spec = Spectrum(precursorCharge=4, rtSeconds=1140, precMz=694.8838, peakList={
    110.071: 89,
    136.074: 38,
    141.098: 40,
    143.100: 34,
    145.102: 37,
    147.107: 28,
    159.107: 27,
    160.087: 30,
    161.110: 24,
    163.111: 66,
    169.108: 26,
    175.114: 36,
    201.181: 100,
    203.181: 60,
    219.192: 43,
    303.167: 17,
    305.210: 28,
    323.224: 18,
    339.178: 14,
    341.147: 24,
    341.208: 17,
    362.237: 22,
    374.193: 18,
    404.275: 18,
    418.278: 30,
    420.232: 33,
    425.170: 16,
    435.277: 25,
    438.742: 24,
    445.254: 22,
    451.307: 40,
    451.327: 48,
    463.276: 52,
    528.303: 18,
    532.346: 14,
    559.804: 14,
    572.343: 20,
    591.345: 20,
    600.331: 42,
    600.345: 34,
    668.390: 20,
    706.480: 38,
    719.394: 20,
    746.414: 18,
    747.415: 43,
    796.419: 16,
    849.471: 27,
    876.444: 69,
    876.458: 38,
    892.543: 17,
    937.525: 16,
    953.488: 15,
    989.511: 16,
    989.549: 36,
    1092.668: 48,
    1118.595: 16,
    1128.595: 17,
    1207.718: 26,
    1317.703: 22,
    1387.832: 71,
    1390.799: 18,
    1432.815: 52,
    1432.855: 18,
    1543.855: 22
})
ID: [iTRAQ8plex]-GTHFEIQVQPQDTVADVK[iTRAQ8plex]R, 0.99
Modified residues: an iTRAQ 8-plex tag on the N-terminus and an iTRAQ 8-plex tag on K18
Molecular formula: C108[13C]14H198N34[15N]2O37
Precursor error: -2.4 ppm
Matched intensity: 31%
Species: Arachis hypogaea
Observed mass: 2775.506 Da
Interpreted peaks: 110.071 imm. H; 463.276 b2; 1432.815 y10; 1092.668 y7; 747.415 b4; 600.331 b8-NH3++; 706.480 y3; 876.458 b5; 989.549 b6; 600.345 b3; 1207.718 y8; 341.147 internal PQD; 1543.855 y11-NH3; 362.237 b1; 668.390 y9++; 572.343 a3; 892.543 y5

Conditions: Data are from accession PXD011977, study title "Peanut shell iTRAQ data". Material from Arachis hypogaea was analysed. Sample details: run type: fraction series; material: shell; extract: high-pH reversed-phase peptide fraction; itraq channels: mixed treatment conditions. Digest: trypsin. For these measurements the instrument was TripleTOF 5600.